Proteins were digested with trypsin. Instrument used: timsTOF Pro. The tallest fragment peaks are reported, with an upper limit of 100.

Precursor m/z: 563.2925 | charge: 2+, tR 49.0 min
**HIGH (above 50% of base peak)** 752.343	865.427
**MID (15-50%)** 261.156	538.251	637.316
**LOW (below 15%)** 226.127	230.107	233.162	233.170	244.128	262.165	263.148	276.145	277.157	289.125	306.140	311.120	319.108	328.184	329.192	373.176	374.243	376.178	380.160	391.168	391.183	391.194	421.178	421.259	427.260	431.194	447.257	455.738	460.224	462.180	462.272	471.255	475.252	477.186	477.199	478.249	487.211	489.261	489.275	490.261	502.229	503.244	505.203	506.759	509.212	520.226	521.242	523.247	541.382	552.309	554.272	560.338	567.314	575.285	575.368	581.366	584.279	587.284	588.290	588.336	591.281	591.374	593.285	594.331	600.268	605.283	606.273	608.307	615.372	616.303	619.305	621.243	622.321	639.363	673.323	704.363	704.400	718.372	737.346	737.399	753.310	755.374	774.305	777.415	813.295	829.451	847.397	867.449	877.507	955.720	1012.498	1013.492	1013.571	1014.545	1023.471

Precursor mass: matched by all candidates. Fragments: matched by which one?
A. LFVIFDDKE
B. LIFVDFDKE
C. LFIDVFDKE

The answer is C. Series b and y, matched ions: 5 for A, 7 for B and 11 for C.

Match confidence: 99%
Peak identities: 233.162 a2+, 244.128 DK internal, 261.156 b2+, 328.184 IDV internal, 373.176 y3-H2O+, 374.243 b3+, 391.183 y3+, 391.194 FDK internal, 471.255 b4-H2O+, 475.252 FIDV internal, 477.199 DVFD internal, 489.275 b4+, 506.759 y8++, 538.251 y4+, 588.336 b5+, 619.305 y5-H2O+, 637.316 y5+, 752.343 y6+, 865.427 y7+, 1012.498 y8+